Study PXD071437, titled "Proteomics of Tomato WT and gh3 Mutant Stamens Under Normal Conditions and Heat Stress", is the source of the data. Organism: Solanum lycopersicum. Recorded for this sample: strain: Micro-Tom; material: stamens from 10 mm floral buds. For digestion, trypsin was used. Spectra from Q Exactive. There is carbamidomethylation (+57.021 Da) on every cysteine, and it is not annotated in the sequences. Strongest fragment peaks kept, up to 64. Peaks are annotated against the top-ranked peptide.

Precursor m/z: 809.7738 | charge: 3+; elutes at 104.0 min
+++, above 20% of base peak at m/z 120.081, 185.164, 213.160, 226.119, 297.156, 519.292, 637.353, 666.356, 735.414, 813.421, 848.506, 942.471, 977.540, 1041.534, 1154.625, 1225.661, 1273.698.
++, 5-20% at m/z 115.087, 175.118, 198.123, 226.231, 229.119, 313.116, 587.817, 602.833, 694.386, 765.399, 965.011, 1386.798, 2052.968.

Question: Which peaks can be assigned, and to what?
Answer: y1 +R = 175.12, y5 = 519.29, y6 +F = 666.36, y7 +F = 813.42, y8 +E = 942.47, y9 +V = 1041.53, y10 +L = 1154.63, y11 +A = 1225.66, b2 +VI = 213.16, b7 = 735.41, b8 +I = 848.51, b9 +E = 977.54, b12 +PQA = 1273.70, b12++ = 637.35, b13 +L = 1386.80, a2 = 185.16, int(PQ-CO) = 198.12, int(PQ) = 226.12, int(VE) = 229.12, int(PQA) = 297.16, imm. F = 120.08

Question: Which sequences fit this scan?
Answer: VIVNTHAIEPQALVEFFGTVSR
Certainty: firm
Runners-up: -

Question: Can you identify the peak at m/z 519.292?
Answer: It is y5 at m/z 519.292: the last 5 residues (GTVSR), charge 1+.

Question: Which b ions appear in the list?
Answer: b2, b7, b8, b9, b12 and b13.

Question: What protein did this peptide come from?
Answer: Clathrin heavy chain (A0A3Q7GJG3), residues 653 to 674; it is shared, with other genes numbering 1.

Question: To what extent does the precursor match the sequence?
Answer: +1.6 ppm, based on a calculated m/z of 809.7725.